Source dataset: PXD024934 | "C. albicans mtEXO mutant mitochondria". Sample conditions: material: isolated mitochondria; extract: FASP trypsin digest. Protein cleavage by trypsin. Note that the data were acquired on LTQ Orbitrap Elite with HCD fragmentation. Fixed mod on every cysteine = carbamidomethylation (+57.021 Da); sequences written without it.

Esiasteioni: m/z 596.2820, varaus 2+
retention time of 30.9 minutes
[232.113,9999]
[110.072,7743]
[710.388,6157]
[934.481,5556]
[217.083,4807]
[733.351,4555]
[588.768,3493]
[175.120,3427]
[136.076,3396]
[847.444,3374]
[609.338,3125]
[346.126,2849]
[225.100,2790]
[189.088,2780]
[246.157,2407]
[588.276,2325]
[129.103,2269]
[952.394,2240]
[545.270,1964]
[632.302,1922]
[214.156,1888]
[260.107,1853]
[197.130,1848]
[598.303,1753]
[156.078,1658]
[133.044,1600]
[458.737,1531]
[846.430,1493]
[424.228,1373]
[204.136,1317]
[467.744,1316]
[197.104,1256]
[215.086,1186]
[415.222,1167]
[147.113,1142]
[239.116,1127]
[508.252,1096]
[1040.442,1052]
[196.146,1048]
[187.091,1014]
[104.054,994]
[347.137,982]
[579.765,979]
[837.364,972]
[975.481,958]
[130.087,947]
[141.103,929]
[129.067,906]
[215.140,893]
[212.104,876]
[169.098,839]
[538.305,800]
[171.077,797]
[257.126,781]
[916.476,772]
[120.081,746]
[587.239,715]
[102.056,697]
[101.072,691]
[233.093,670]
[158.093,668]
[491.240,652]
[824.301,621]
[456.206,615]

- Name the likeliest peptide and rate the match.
  SEEITSPSDAR, 99%

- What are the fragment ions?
  immonium E 102.056 | y1-NH3 158.093 | y1 175.120 | a2 189.088 | b2 217.083 | y2 246.157 | b3 346.126 | y5 545.270 | y6 632.302 | y7 733.351 | y8 846.430 | y9 975.481

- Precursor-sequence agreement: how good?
  Calculation gives m/z 596.2780, hence an error of +6.7 ppm.